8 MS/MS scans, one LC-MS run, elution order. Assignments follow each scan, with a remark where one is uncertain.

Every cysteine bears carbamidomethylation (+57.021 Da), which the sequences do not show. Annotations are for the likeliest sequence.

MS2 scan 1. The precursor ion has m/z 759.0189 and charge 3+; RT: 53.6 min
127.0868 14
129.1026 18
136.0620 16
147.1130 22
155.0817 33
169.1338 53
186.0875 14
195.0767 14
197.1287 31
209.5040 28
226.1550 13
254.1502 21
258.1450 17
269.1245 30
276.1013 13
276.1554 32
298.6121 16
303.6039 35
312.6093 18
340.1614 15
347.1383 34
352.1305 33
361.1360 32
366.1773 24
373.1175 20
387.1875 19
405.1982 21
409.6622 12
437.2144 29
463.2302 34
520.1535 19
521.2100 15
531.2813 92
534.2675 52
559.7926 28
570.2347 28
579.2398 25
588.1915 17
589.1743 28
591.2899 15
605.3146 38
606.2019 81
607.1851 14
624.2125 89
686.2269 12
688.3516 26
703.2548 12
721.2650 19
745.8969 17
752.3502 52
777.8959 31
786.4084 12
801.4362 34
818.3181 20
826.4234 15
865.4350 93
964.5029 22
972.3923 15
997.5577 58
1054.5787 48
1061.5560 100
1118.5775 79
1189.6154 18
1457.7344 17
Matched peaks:
147.11 → y1 +K
276.16 → y2 +E
405.20 → y3 +E
605.31 → y5 +SL
752.35 → y6 +M[+15.9949]
865.44 → y7 +I
964.50 → y8 +V
1061.56 → y9 +P
531.28 → y9²⁺
1118.58 → y10 +G
559.79 → y10²⁺
1189.62 → y11 +A
1457.73 → y14 +PGN
777.90 → y15²⁺ +P
826.42 → y16²⁺ +P
624.21 → b5
721.27 → b6 +P
818.32 → b7 +P
972.39 → b9 +PG
129.10 → y1-H2O
258.15 → y2-H2O
387.19 → y3-H2O
688.35 → y6-CH4SO
801.44 → y7-CH4SO
997.56 → y9-CH4SO
1054.58 → y10-CH4SO
745.90 → y15-CH4SO²⁺
520.15 → b4-NH3
606.20 → b5-H2O
607.19 → b5-NH3
703.25 → b6-H2O
127.09 → int(PG-CO)
155.08 → int(PG)
169.13 → int(PV-CO)
186.09 → int(NA)
197.13 → int(PV)
254.15 → int(GPV)
269.12 → int(PGN)
340.16 → int(PGNA)
366.18 → int(PPGN)
437.21 → int(PPGNA)
463.23 → int(PPPGN)
534.27 → int(PPPGNA)
Best hit: QMNM[+31.9898]SPPPGNAGPVIM[+15.9949]SLEEK - 0.55 / QM[+31.9898]NMSPPPGNAGPVIM[+15.9949]SLEEK - 0.35
The peaks do not settle the modification site.

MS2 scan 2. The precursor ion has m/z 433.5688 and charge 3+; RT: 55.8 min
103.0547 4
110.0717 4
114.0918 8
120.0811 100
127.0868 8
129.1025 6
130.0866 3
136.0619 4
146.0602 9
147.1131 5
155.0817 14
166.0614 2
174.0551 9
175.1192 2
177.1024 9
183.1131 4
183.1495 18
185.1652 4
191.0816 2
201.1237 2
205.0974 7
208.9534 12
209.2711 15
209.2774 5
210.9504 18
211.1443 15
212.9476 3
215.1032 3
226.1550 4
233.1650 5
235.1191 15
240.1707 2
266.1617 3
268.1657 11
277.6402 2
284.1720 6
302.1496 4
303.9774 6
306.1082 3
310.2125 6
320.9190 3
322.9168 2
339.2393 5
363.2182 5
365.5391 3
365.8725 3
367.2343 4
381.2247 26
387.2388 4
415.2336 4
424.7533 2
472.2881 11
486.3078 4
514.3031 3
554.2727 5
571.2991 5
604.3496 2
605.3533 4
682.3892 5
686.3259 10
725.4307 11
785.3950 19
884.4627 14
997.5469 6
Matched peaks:
147.11 → y1 +K
284.17 → y2 +H
381.22 → y3 +P
571.30 → y4 +W[+3.9949]
686.33 → y5 +D
785.40 → y6 +V
884.46 → y7 +V
997.55 → y8 +L
365.54 → y9³⁺ +P
205.10 → b2 +FG
302.15 → b3 +P
415.23 → b4 +L
514.30 → b5 +V
129.10 → y1-H2O
130.09 → y1-NH3
266.16 → y2-H2O
554.27 → y4-NH3
277.64 → y4-NH3²⁺
177.10 → a2
387.24 → a4
486.31 → a5
127.09 → int(GP-CO)
155.08 → int(GP)
183.15 → int(PL-CO)
211.14 → int(PL)
215.10 → int(VD)
235.12 → int(PH)
268.17 → int(GPL)
306.11 → int(DW[+3.9949])
310.21 → int(PLV)
367.23 → int(GPLV)
110.07 → Imm-H
120.08 → Imm-F
365.87 → y9³⁺ 13C
Best hit: FGPLVVDW[+3.9949]PHK - 0.90
Precursor mass error: +2.0 ppm | Cleavages seen: 9 of 10

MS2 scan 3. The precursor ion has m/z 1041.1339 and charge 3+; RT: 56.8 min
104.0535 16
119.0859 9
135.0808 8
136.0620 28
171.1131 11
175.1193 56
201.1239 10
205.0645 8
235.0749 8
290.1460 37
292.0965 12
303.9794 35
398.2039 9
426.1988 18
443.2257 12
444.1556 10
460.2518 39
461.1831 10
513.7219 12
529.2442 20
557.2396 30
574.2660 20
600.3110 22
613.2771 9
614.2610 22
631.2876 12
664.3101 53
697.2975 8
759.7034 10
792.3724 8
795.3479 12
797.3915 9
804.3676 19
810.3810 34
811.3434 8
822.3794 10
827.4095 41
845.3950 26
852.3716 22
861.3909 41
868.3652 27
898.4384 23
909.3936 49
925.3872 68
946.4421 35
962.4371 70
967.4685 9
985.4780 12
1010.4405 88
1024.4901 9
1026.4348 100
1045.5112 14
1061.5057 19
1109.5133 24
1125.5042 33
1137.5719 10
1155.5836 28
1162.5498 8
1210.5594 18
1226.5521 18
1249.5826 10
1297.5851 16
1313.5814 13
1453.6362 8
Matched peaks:
175.12 → y1 +R
290.15 → y2 +D
460.25 → y4 +GL
811.34 → y7 +M[+31.9898]GM
868.37 → y8 +G
925.39 → y9 +G
1026.43 → y10 +T
513.72 → y10²⁺
1125.50 → y11 +V
1226.55 → y12 +T
1313.58 → y13 +S
171.11 → b2 +IG
443.23 → b5 +ASN
574.27 → b6 +M
631.29 → b7 +G
827.41 → b9 +PV
985.48 → b11 +GT
1155.58 → b13 +GI
1453.64 → y15-CH4SO
426.20 → b5-NH3
557.24 → b6-NH3
613.28 → b7-H2O
614.26 → b7-NH3
810.38 → b9-NH3
967.47 → b11-H2O
1024.49 → b12-H2O
1137.57 → b13-H2O
201.12 → int(IS)
205.06 → int(GM[+15.9949])
235.07 → int(M[+15.9949]S)
292.10 → int(SGM[+15.9949])
104.05 → Imm-M
Best hit: IGASNMGPVGTGISGSMSGM[+15.9949]STVTGGM[+31.9898]GMGLDR - 0.30 / IGASNMGPVGTGISGSM[+15.9949]SGMSTVTGGM[+31.9898]GMGLDR - 0.30 / IGASNMGPVGTGISGSMSGM[+15.9949]STVTGGMGM[+31.9898]GLDR - 0.25
The peaks do not settle the modification site.
Taxon: Mus musculus

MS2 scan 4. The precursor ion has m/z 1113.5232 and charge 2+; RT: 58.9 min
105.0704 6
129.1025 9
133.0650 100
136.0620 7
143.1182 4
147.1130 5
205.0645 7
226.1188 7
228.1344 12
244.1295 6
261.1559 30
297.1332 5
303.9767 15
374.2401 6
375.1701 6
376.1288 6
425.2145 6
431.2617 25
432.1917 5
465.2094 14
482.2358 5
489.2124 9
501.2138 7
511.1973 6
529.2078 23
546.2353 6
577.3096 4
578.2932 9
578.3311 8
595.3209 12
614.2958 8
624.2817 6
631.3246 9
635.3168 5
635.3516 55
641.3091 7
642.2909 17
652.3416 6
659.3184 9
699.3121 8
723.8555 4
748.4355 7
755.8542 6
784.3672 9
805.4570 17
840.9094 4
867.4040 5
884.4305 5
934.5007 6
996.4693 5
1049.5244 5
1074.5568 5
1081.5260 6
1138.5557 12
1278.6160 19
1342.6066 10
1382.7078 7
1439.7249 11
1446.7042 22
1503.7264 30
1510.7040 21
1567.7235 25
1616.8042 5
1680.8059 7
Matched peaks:
147.11 → y1 +K
261.16 → y2 +N
374.24 → y3 +I
431.26 → y4 +G
578.33 → y5 +F
635.35 → y6 +G
748.44 → y7 +I
805.46 → y8 +G
934.50 → y9 +E
1342.61 → y13
1510.70 → y15 +PA
755.85 → y15²⁺
1567.72 → y16 +G
784.37 → y16²⁺
1680.81 → y17 +L
840.91 → y17²⁺
228.13 → b3 +GIG
375.17 → b4 +M[+15.9949]
432.19 → b5 +G
546.24 → b6 +N
659.32 → b7 +L
884.43 → b10 +GPA
129.10 → y1-H2O
244.13 → y2-NH3
482.24 → b6-CH4SO
529.21 → b6-NH3
595.32 → b7-CH4SO
641.31 → b7-H2O
642.29 → b7-NH3
652.34 → b8-CH4SO
699.31 → b8-NH3
867.40 → b10-NH3
143.12 → a2
631.32 → a7
1081.53 → precursor-CH4SO²⁺
205.06 → int(GM[+15.9949])
226.12 → int(GPA)
376.13 → int(GM[+15.9949]GN)
Best hit: GIGM[+15.9949]GNLGPAGM[+31.9898]GMEGIGFGINK - 0.50 / GIGM[+15.9949]GNLGPAGMGM[+31.9898]EGIGFGINK - 0.40
The peaks do not settle the modification site.
Taxon: Mus musculus

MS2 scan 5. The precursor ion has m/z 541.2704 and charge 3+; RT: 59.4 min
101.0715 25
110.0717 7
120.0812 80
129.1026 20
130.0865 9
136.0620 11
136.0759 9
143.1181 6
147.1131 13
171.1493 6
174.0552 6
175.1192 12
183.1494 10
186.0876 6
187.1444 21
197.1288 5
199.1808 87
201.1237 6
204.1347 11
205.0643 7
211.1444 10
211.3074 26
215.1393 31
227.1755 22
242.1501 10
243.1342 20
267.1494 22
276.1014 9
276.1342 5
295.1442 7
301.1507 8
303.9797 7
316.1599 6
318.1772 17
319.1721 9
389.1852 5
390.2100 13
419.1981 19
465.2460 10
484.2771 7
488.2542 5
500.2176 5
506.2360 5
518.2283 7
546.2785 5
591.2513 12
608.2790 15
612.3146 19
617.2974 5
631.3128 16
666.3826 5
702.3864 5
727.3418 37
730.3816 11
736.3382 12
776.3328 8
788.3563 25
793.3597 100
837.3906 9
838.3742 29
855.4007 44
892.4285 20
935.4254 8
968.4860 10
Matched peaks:
175.12 → y1 +R
319.17 → y3 +GS
390.21 → y4 +A
608.28 → y5 +W[+31.9898]
736.34 → y6 +Q
793.36 → y7 +G
892.43 → y8 +V
243.13 → b2 +LE
484.28 → b5 +IAG
631.31 → b6 +M[+15.9949]
730.38 → b7 +V
591.25 → y5-NH3
776.33 → y7-NH3
666.38 → b7-CH4SO
215.14 → a2
702.39 → a7
242.15 → int(IAG)
276.10 → int(AGM[+15.9949])
389.19 → int(IAGM[+15.9949])
101.07 → Imm-Q
Best hit: LEIAGM[+15.9949]VVGQW[+31.9898]AGSR - 0.90
Precursor mass error: -2.2 ppm | Cleavages seen: 10 of 14 | Taxon: Mus musculus

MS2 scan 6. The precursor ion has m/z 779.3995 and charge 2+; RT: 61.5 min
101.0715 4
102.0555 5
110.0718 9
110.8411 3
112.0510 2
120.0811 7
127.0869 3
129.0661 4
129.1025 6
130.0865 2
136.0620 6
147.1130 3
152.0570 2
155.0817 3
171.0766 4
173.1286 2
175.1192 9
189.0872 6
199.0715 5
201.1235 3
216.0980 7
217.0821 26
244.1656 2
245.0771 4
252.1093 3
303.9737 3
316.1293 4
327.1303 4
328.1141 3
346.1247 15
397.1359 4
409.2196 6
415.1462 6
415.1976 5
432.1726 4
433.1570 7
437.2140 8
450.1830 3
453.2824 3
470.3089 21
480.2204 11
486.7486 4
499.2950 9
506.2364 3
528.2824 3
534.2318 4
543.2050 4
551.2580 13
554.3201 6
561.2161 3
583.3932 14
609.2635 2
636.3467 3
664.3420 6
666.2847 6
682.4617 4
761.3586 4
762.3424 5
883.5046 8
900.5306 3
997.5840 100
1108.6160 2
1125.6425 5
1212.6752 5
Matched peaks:
175.12 → y1 +R
470.31 → y4 +PVV
583.39 → y5 +L
682.46 → y6 +V
900.53 → y7 +W[+31.9898]
997.58 → y8 +P
499.30 → y8²⁺
1125.64 → y9 +Q
1212.68 → y10 +S
217.08 → b2 +TD
346.12 → b3 +E
433.16 → b4 +S
561.22 → b5 +Q
453.28 → y4-NH3
883.50 → y7-NH3
1108.62 → y9-NH3
199.07 → b2-H2O
328.11 → b3-H2O
415.15 → b4-H2O
543.21 → b5-H2O
189.09 → a2
216.10 → int(SQ)
245.08 → int(DE)
316.13 → int(PW[+31.9898])
415.20 → int(PW[+31.9898]V)
528.28 → int(PW[+31.9898]VL)
101.07 → Imm-Q
102.06 → Imm-E
Best hit: TDESQPW[+31.9898]VLPVVR - 0.90
Precursor mass error: +0.6 ppm | Cleavages seen: 9 of 12 | Taxon: Mus musculus

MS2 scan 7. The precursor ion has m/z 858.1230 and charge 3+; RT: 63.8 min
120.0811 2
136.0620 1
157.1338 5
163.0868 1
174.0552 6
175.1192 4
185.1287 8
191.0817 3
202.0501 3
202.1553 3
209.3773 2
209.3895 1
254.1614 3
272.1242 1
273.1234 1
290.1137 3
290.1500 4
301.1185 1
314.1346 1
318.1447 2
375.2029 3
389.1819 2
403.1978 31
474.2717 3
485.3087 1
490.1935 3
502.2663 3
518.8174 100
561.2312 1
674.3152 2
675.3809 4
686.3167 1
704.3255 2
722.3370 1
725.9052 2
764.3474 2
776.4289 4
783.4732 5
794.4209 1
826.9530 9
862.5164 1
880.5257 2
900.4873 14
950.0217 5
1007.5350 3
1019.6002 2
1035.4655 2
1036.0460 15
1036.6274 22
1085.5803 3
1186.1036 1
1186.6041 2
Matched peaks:
175.12 → y1 +R
783.47 → y7
1036.63 → y9 +PR
518.82 → y9²⁺
675.38 → y12²⁺ +PTD
725.91 → y13²⁺ +T
776.43 → y14²⁺ +T
826.95 → y15²⁺ +T
900.49 → y16²⁺ +F
950.02 → y17²⁺ +V
1007.54 → y18²⁺ +D
1036.05 → y19²⁺ +G
1085.58 → y20²⁺ +V
185.13 → b2 +LA
403.20 → b3 +W[+31.9898]
502.27 → b4 +V
674.32 → b6 +GD
1019.60 → y9-NH3
1186.10 → y21-NH3²⁺
157.13 → a2
375.20 → a3
474.27 → a4
254.16 → int(PR)
272.12 → int(VGD)
290.11 → int(AW[+31.9898])
290.15 → int(W[+31.9898]V-CO)
314.13 → int(PTD)
318.14 → int(W[+31.9898]V)
389.18 → int(AW[+31.9898]V)
490.19 → int(W[+31.9898]VGD)
120.08 → Imm-F
1186.60 → y21-NH3²⁺ 13C
Best hit: LAW[+31.9898]VGDVFTTTPTDPRPLTSPLR - 0.90
Precursor mass error: +5.4 ppm | Cleavages seen: 13 of 22 | Taxon: Mus musculus

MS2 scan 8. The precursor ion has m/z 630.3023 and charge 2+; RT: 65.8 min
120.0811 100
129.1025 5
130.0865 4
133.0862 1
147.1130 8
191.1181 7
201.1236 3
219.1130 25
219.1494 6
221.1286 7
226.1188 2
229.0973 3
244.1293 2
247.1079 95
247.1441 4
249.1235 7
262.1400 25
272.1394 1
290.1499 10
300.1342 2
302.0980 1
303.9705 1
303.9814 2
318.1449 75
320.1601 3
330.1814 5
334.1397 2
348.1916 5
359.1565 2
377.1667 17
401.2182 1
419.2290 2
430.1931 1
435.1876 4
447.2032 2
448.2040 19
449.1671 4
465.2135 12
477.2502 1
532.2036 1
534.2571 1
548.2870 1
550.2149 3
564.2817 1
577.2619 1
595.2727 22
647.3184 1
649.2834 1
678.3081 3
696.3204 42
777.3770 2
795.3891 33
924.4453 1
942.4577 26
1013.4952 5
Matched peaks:
147.11 → y1 +K
262.14 → y2 +D
377.17 → y3 +D
448.20 → y4 +A
595.27 → y5 +F
696.32 → y6 +T
795.39 → y7 +V
942.46 → y8 +F
1013.50 → y9 +A
247.11 → b2 +[+27.9949]-AF
318.14 → b3 +A
465.21 → b4 +F
564.28 → b5 +V
129.10 → y1-H2O
130.09 → y1-NH3
244.13 → y2-H2O
359.16 → y3-H2O
430.19 → y4-H2O
577.26 → y5-H2O
678.31 → y6-H2O
777.38 → y7-H2O
924.45 → y8-H2O
229.10 → b2-H2O
300.13 → b3-H2O
447.20 → b4-H2O
647.32 → b6-H2O
219.11 → a2
290.15 → a3
201.12 → int(VT)
219.15 → int(FV-CO)
221.13 → int(TF-CO)
247.14 → int(FV)
249.12 → int(TF)
302.10 → int(ADD)
320.16 → int(TFA)
330.18 → int(FVT-H2O)
334.14 → int(FAD)
348.19 → int(FVT)
419.23 → int(AFVT)
435.19 → int(TFAD)
449.17 → int(FADD)
120.08 → Imm-F
Best hit: [+27.9949]-AFAFVTFADDK - 0.85
Precursor mass error: +2.4 ppm | Cleavages seen: 9 of 10 | Taxon: Mus musculus

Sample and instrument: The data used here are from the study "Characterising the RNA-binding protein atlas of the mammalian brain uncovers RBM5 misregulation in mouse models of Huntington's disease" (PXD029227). The analysed material came from Mus musculus. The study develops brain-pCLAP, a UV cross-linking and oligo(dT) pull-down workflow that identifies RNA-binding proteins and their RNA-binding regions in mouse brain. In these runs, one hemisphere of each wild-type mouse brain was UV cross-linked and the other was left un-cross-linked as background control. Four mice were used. Sample details: material: brain hemisphere dissociated cells; genotype: wild type (R6/2 littermate); treatment: UV cross-linked (254 nm); extract: oligo(dT) pull-down of RNA-bound peptides; method: Q Exactive HF, C18 nanoLC, DDA. Protease for the digest: trypsin. MS/MS fragmentation: HCD.